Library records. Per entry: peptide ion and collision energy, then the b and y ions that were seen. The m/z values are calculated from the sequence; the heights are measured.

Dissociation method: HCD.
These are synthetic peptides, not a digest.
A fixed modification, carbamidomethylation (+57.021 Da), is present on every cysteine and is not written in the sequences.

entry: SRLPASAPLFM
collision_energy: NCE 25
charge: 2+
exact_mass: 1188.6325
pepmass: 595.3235
MZ: [150.058, 244.140, 297.127, 342.195, 357.224, 390.722, 447.264, 507.264, 520.798, 525.314, 578.301, 612.346, 683.383, 833.423, 893.520, 1040.589]
int: [121, 18, 470, 41, 30, 395, 202, 317, 271, 47, 32, 57, 656, 17, 999, 225]
ion: ["y1", "b2", "y2", "b7 2+", "b3", "b8 2+", "b9 2+", "y4", "b10 2+", "b5", "y5", "b6", "b7", "y8", "b9", "b10"]

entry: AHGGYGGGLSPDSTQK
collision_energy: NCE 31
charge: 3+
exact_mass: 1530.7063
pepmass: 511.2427
MZ: [147.113, 209.103, 266.125, 275.171, 300.630, 323.146, 329.141, 338.169, 376.219, 381.685, 385.683, 429.199, 438.227, 463.251, 486.210, 543.231, 578.278, 600.253, 605.291, 629.278, 657.274, 675.331, 762.363, 770.358, 857.390]
int: [147, 118, 38, 40, 58, 25, 62, 713, 34, 306, 34, 165, 23, 119, 29, 66, 206, 64, 31, 67, 931, 999, 445, 380, 76]
ion: ["y1", "b2", "b3", "y2", "b7 2+", "b4", "b8 2+", "y6 2+", "y3", "y7 2+", "b9 2+", "b10 2+", "y8 2+", "y4", "b5", "b6", "y5", "b7", "y12 2+", "b14 2+", "b8", "y6", "y7", "b9", "b10"]

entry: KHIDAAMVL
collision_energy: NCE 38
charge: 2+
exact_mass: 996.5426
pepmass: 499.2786
MZ: [132.102, 231.170, 247.640, 266.161, 283.158, 318.677, 379.245, 384.197, 494.272, 565.309, 636.346, 767.387, 866.455]
int: [613, 352, 10, 304, 35, 67, 144, 13, 126, 183, 999, 919, 81]
ion: ["y1", "y2", "b4 2+", "b2", "b5 2+", "b6 2+", "b3", "b7 2+", "b4", "b5", "b6", "b7", "b8"]

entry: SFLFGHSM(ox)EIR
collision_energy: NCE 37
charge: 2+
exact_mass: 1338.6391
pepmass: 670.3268
MZ: [175.119, 235.108, 288.203, 348.192, 394.690, 417.246, 423.200, 496.735, 553.277, 564.281, 651.313, 689.341, 788.372, 845.393, 992.462, 1105.546]
int: [248, 999, 400, 230, 145, 41, 83, 125, 66, 27, 212, 15, 77, 273, 221, 46]
ion: ["y1", "b2", "y2", "b3", "y6 2+", "y3", "y7 2+", "y8 2+", "y9 2+", "y4", "y5", "b6", "y6", "y7", "y8", "y9"]

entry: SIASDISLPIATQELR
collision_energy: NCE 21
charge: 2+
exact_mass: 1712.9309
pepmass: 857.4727
MZ: [175.119, 201.123, 272.160, 359.193, 417.246, 474.219, 545.304, 587.304, 646.352, 674.336, 717.389, 721.896, 757.415, 787.420, 927.526, 1040.610, 1127.642, 1240.726, 1355.753, 1442.785, 1513.822]
int: [22, 38, 31, 35, 12, 76, 24, 125, 62, 78, 79, 26, 56, 110, 999, 119, 307, 44, 28, 35, 26]
ion: ["y1", "b2", "b3", "b4", "y3", "b5", "y4", "b6", "y5", "b7", "y6", "y13 2+", "y14 2+", "b8", "y8", "y9", "y10", "y11", "y12", "y13", "y14"]

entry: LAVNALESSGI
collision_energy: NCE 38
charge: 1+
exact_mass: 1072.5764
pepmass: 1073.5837
MZ: [132.102, 185.128, 189.123, 276.155, 284.197, 363.187, 398.240, 469.277, 492.230, 582.361, 605.314]
int: [68, 999, 161, 86, 241, 50, 294, 505, 22, 41, 9]
ion: ["y1", "b2", "y2", "y3", "b3", "y4", "b4", "b5", "y5", "b6", "y6"]

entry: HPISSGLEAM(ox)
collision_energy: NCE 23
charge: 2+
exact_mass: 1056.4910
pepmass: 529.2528
MZ: [166.053, 235.119, 237.090, 346.690, 348.203, 366.133, 411.211, 435.235, 446.730, 522.267, 536.238, 579.289, 623.271, 692.373, 710.303, 821.415, 823.387, 892.452]
int: [999, 45, 641, 20, 29, 73, 59, 19, 124, 21, 11, 50, 11, 271, 15, 630, 11, 789]
ion: ["y1", "b2", "y2", "b7 2+", "b3", "y3", "b8 2+", "b4", "b9 2+", "b5", "y5", "b6", "y6", "b7", "y7", "b8", "y8", "b9"]

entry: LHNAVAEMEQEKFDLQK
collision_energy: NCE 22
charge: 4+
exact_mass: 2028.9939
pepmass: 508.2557
MZ: [147.113, 218.619, 251.150, 268.153, 275.171, 303.672, 365.193, 368.193, 388.255, 432.548, 436.230, 475.562, 499.241, 518.277, 535.299, 582.798, 606.336, 648.319, 712.840, 735.378, 748.359]
int: [16, 13, 27, 85, 12, 57, 13, 37, 9, 56, 412, 13, 164, 51, 244, 160, 85, 494, 480, 65, 999]
ion: ["y1", "b4 2+", "b2", "b5 2+", "y2", "b6 2+", "b3", "b7 2+", "y3", "y10 3+", "b4", "y11 3+", "y12 3+", "y8 2+", "b5", "y9 2+", "b6", "y10 2+", "y11 2+", "b7", "y12 2+"]

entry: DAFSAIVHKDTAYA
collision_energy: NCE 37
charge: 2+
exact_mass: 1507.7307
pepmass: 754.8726
MZ: [187.071, 253.118, 334.140, 421.172, 492.209, 668.325, 805.384, 904.452, 969.515, 1175.605]
int: [999, 761, 568, 253, 462, 459, 496, 273, 166, 196]
ion: ["b2", "y2", "b3", "b4", "b5", "y6", "y7", "y8", "b9", "y11"]

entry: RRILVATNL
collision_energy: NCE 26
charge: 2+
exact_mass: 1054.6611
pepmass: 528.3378
MZ: [246.145, 313.210, 319.727, 347.193, 355.245, 405.769, 418.230, 462.791, 709.483]
int: [266, 93, 152, 138, 153, 262, 50, 999, 109]
ion: ["y2", "b2", "b5 2+", "y3", "b6 2+", "b7 2+", "y4", "b8 2+", "b6"]

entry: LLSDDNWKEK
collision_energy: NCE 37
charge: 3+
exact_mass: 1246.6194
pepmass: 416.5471
MZ: [147.113, 227.175, 276.155, 295.668, 352.690, 404.250, 410.203, 467.717, 511.233, 567.775, 590.330, 704.373, 819.400, 934.427, 1021.458]
int: [676, 232, 726, 19, 77, 999, 161, 133, 131, 13, 617, 392, 416, 233, 283]
ion: ["y1", "b2", "y2", "y4 2+", "y5 2+", "y3", "y6 2+", "y7 2+", "y8 2+", "y9 2+", "y4", "y5", "y6", "y7", "y8"]